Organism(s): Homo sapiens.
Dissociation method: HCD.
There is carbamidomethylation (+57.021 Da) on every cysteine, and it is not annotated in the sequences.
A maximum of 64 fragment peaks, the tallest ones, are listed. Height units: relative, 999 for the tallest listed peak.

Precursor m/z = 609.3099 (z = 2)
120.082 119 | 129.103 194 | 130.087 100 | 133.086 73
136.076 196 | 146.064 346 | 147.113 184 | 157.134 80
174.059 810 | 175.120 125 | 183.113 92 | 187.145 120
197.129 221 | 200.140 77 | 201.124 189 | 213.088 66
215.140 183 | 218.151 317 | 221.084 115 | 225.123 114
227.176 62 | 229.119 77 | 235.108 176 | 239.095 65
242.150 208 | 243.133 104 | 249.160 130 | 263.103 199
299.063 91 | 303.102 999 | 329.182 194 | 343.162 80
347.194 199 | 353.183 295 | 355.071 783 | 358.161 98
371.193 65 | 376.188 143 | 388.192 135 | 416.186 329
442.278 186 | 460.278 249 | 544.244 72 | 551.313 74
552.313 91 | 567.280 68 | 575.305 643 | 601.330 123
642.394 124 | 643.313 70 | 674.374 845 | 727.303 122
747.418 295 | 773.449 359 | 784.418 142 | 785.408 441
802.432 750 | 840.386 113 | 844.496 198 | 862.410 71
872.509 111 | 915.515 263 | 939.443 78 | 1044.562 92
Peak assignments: y(1)-H2O = 129.103, y(1)-NH3 = 130.087, a(1) = 146.064, y(1) = 147.113, b(1) = 174.059, y(2)-H2O = 200.140, y(2)-NH3 = 201.124, internal EI-CO = 215.140, y(2) = 218.151, internal EI-H2O = 225.123, internal DI = 229.119, internal IQ = 242.150, internal EI = 243.133, b(2) = 303.102, y(3)-H2O = 329.182, internal QVD = 343.162, y(3) = 347.194, internal EIQ-H2O = 353.183, internal DIE = 358.161, internal EIQ = 371.193, a(3) = 388.192, b(3) = 416.186, y(4) = 460.278, b(4) = 544.244, y(5) = 575.305, b(5) = 643.313, y(6) = 674.374, y(7)-H2O = 784.418, y(7)-NH3 = 785.408, y(7) = 802.432, y(8) = 915.515, y(9) = 1044.562
First choice: [Acetyl]-MEIQVDIEAK
Confidence: 99%
PTMs: acetylation on the N-terminus
Monoisotopic mass: 1216.6009 Da
Share of listed intensity explained: 65%
Backbone bonds with an ion: 9 of 9
Source protein: E3 ubiquitin-protein ligase RNF19B (RNF19B, Q6ZMZ0)
Location: 587-596
Protein's organism: Homo sapiens
Precursor neutral mass: 1216.605 Da
Residues whose order the peaks leave open: none